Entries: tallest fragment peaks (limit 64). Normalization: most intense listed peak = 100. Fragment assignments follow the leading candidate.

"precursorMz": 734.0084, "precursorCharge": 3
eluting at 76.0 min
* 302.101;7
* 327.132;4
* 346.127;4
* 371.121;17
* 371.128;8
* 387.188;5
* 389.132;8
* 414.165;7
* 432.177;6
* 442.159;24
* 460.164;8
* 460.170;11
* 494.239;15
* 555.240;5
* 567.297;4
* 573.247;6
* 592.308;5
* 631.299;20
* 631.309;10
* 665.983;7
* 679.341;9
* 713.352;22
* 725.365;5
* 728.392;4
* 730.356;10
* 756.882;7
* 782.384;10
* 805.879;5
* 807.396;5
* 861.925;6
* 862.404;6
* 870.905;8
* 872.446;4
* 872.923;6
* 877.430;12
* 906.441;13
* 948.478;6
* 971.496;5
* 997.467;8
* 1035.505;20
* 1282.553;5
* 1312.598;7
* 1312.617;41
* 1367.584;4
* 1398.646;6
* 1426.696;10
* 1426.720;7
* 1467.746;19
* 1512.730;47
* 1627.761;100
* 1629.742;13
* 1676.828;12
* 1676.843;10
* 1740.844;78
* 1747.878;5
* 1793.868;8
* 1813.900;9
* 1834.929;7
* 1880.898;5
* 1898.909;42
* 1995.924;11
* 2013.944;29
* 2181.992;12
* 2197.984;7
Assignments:
494.24: y4
631.30: y5
730.36: y6
877.43: y7
948.48: y8
1035.51: y9
1312.62: y11
713.35: y12++
1512.73: y13
1627.76: y14
1740.84: y15
906.44: y16++
1898.91: y17
2013.94: y18
302.10: b3
389.13: b4
460.17: b5
573.25: b6
567.30: y5-CH4SO
805.88: y14-NH3++
1676.84: y15-CH4SO
861.93: y15-H2O++
862.40: y15-NH3++
1747.88: y16-CH4SO
1793.87: y16-H2O
1880.90: y17-H2O
1995.92: y18-H2O
371.12: b4-H2O
442.16: b5-H2O
555.24: b6-H2O
432.18: a5
387.19: internal-DSAL
Match: DADSALDSINYSAFVHATM(ox)R [0.99]
Formula: C93H142N26O34S
Error: +6.0 ppm
Explained intensity: 71%
Bonds covered: 14 of 19
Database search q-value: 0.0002
Neutral mass: 2199.003 Da
Order taken from the database: D1-A2, N10-Y11, A17-R20

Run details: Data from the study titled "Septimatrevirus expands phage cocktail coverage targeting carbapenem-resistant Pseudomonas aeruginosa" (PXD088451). The digest was prepared with trypsin. Mass spectrometer: timsTOF HT.